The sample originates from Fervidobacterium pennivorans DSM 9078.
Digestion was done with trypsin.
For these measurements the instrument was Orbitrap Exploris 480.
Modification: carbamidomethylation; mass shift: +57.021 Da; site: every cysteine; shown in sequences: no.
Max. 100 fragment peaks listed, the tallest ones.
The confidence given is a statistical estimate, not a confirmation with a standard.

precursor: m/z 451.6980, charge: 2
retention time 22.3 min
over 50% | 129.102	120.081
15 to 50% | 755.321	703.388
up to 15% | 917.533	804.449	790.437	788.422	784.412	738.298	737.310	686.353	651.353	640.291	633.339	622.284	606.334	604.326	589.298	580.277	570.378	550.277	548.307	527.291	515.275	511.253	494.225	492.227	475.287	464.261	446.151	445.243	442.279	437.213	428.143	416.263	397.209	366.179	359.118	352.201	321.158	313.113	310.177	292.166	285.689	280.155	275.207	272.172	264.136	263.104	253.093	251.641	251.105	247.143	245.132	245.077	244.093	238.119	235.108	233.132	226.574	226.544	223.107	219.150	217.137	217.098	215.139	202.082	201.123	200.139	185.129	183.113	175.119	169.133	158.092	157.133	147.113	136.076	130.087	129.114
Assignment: FDENSYK
Match probability: 0.99
Modified residues: none
Formula: C40H55N9O15
Calculated mass: 901.3818 Da
Precursor error: -0.3 ppm
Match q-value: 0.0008
Organism: Fervidobacterium pennivorans
Observed mass: 901.381 Da
Stretches of unproven order: none
Peak annotations:
mz,ion
120.081,imm F
129.102,y1-H2O
130.087,y1-NH3
136.076,imm Y
147.113,y1
202.082,NS internal
223.107,SY-CO internal
235.108,a2
244.093,EN internal
245.077,DE internal
251.105,SY internal
263.104,b2
292.166,y2-H2O
310.177,y2
359.118,DEN internal
397.209,y3
446.151,DENS internal
494.225,y4-NH3
511.253,y4
622.284,y5-H2O
640.291,y5
737.310,y6-H2O
738.298,y6-NH3
755.321,y6
Another precursor seems to contribute: ALDHLTVEEAKK [z=3] - b2 185.129, y2 275.207, b4 437.213, y4 475.287, y7 804.449, y8 917.533